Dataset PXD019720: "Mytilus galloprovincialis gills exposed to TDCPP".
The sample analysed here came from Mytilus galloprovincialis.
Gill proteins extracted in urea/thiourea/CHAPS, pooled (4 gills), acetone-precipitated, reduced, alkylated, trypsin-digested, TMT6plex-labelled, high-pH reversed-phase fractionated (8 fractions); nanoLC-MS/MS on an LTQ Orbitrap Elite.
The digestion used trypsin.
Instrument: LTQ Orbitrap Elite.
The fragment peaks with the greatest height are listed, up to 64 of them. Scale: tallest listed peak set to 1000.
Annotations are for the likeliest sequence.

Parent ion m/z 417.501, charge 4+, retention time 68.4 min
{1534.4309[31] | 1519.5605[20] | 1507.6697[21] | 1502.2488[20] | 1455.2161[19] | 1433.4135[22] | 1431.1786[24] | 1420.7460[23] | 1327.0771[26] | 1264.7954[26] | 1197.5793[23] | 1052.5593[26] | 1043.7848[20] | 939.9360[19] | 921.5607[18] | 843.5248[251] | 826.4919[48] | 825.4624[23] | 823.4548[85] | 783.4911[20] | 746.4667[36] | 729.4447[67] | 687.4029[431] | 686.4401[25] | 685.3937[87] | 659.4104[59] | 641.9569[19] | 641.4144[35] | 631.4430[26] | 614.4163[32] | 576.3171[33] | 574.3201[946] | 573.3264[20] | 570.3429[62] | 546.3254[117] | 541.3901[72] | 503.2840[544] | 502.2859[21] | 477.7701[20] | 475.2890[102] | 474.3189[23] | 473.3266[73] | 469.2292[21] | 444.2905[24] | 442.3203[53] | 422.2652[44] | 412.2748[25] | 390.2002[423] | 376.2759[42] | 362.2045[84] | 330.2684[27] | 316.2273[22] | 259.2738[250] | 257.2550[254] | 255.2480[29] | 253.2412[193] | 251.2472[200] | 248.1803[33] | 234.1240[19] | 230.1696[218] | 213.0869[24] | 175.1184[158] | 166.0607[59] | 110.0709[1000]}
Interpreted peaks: 175.1184 (y1+) | 631.4430 (y3+) | 316.2273 (y3++) | 746.4667 (y4+) | 843.5248 (y5+) | 422.2652 (y5++) | 390.2002 (b1+) | 503.2840 (b2+) | 574.3201 (b3+) | 687.4029 (b4+) | 614.4163 (y3-NH3+) | 729.4447 (y4-NH3+) | 826.4919 (y5-NH3+) | 362.2045 (a1+) | 475.2890 (a2+) | 546.3254 (a3+) | 659.4104 (a4+) | 213.0869 (internal PD) | 570.3429 (internal PDK[TMT6plex]) | 110.0709 (H immonium) | 230.1696 (cleaved tag)
Interpretation: [TMT6plex]-C[Carbamidomethyl]LAIHPDK[TMT6plex]VR
Estimated confidence: 99%
Other contenders: none
Mods: a TMT 6/10/11-plex tag on the N-terminus, carbamidomethylation on C1 and a TMT 6/10/11-plex tag on K8 | Elemental formula: C68[13C]8H129N19[15N]2O18S | Calculated mass: 1665.9754 Da | Backbone bonds with an ion: 8 of 9 | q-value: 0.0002 | Source protein: Echinoderm microtubule-associated protein-like 1/2 (MGAL_10B062815, A0A8B6GX62) | Measured neutral mass: 1665.975 Da | Order not shown by the fragments: K8-V9